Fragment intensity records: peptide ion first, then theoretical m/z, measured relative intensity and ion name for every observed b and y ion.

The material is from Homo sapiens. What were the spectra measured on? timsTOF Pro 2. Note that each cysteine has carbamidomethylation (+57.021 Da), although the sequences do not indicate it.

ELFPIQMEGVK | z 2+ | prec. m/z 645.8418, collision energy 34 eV
243.134 70 b2
303.203 16 y3
390.202 24 b3
432.245 26 y4
563.286 33 y5
691.344 32 y6
804.428 32 y7
859.438 30 b7
901.481 100 y8
1048.550 28 y9
1144.571 23 b10

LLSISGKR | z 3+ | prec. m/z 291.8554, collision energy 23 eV
224.137 16 y4^2
280.679 29 y5^2
303.214 20 y2
360.235 30 y3
447.267 100 y4
560.352 50 y5
647.383 51 y6

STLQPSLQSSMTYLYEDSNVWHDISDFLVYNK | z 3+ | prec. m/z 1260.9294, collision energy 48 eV
302.171 13 b3
424.219 46 y3
430.230 53 b4
527.282 39 b5
614.314 32 b6
636.372 24 y5
727.398 27 b7
783.440 18 y6
855.457 25 b8
942.489 52 b9
985.499 30 y8
1029.521 43 b10
1040.984 6 y17^2
1213.610 13 y10
1261.609 100 b12
1420.150 23 y23^2
1463.666 61 y24^2
1536.748 15 y12
1676.279 13 y28^2

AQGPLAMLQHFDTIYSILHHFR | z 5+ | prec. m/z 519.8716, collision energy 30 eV
322.187 43 y2
354.177 47 b4
355.198 12 y5^2
411.740 55 y6^2
455.256 68 y7^2
459.246 100 y3
467.261 41 b5
536.788 33 y8^2
538.298 31 b6
593.330 61 y9^2
596.305 65 y4
643.854 44 y10^2
669.339 59 b7
701.367 32 y11^2
709.389 56 y5
774.902 57 y12^2
822.473 50 y6
843.919 59 b15^2
909.505 29 y7
910.482 38 b9
1072.569 36 y8
1286.700 32 y10

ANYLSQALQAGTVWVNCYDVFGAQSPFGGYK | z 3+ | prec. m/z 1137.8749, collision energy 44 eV
349.151 100 b3
367.198 73 y3
462.235 76 b4
549.267 68 b5
571.287 32 y5
579.783 89 y11^2
668.340 61 y6
677.325 43 b6
748.362 8 b7
755.372 91 y7
883.431 23 y8
905.399 90 y16^2
954.468 55 y9
989.505 37 b9
1011.489 87 y10
1047.973 52 y18^2
1060.542 97 b10
1097.507 65 y19^2
1158.558 49 y11
1176.541 69 y21^2
1212.060 65 y22^2
1218.611 47 b12
1257.626 42 y12
1276.089 50 y23^2
1602.828 39 b15

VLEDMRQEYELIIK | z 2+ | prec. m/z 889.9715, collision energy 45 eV
260.197 58 y2
373.281 38 y3
486.365 75 y4
744.371 100 b6
778.471 46 y6
872.429 26 b7
907.513 31 y7
1001.472 72 b8
1035.572 55 y8
1164.535 66 b9
1191.673 31 y9
1293.578 28 b10
1406.662 72 b11
1519.746 27 b12
1632.830 15 b13

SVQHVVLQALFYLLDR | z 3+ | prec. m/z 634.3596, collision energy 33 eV
290.146 15 y2
403.230 21 y3
446.256 35 b8^2
452.225 18 b4
470.269 34 y7^2
481.775 100 b9^2
516.314 25 y4
551.294 47 b5
650.362 60 b6
679.377 41 y5
763.446 24 b7
793.956 40 y13^2
826.446 15 y6
891.505 31 b8
939.530 26 y7
962.542 35 b9
1010.567 36 y8
1075.626 43 b10
1138.625 7 y9
1222.694 19 b11

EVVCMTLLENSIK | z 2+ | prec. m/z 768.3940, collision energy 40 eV
461.272 83 y4
488.217 57 b4
590.314 78 y5
703.398 69 y6
720.305 57 b6
816.483 90 y7
917.530 100 y8
1048.571 57 y9
1208.601 15 y10
1307.670 74 y11

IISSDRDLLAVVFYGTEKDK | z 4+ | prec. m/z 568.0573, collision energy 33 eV
262.140 60 y2
390.235 29 y3
450.743 82 b8^2
519.277 61 y4
543.777 65 y9^2
593.311 8 y10^2
620.325 36 y5
677.346 100 y6
787.394 63 b7
840.410 37 y7
900.479 27 b8
940.494 36 b17^2
978.507 49 y17^2
987.478 40 y8
1084.600 15 b10
1086.547 42 y9
1183.668 65 b11
1185.615 73 y10

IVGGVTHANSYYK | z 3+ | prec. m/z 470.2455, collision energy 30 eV
441.709 58 y7^2
492.233 75 y8^2
560.271 46 y4
570.278 57 y10^2
598.788 78 y11^2
648.323 79 y12^2
664.378 35 b7
674.314 52 y5
745.352 46 y6
882.410 100 y7
983.458 50 y8

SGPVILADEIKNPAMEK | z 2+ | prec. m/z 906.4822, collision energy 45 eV
341.182 90 b4
454.266 92 b5
478.233 100 y4
567.350 84 b6
575.286 79 y5
689.329 91 y6
753.414 71 b8
817.424 95 y7
882.457 66 b9
930.508 68 y8
1059.550 86 y9
1174.577 84 y10
1245.614 69 y11
1358.698 86 y12

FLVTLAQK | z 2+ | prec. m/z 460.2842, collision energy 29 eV
261.160 100 b2
346.208 75 y3
459.293 31 y4
461.276 31 b4
560.340 38 y5
645.397 10 b6
659.409 98 y6
772.493 29 y7

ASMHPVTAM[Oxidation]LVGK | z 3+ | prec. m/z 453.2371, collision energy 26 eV
563.322 51 y5
600.317 49 y11^2
623.297 58 b6
634.359 73 y6
643.833 98 y12^2
724.345 10 b7
795.382 67 b8
834.475 96 y8
931.528 100 y9
942.417 51 b9

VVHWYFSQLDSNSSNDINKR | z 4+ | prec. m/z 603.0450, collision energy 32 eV
417.257 36 y3
522.282 100 b4
524.256 82 b8^2
530.341 7 y4
625.292 61 y11^2
681.834 69 y12^2
685.346 20 b5
738.849 53 b12^2
759.411 47 y6
832.414 42 b6
919.446 64 b7
933.475 56 y8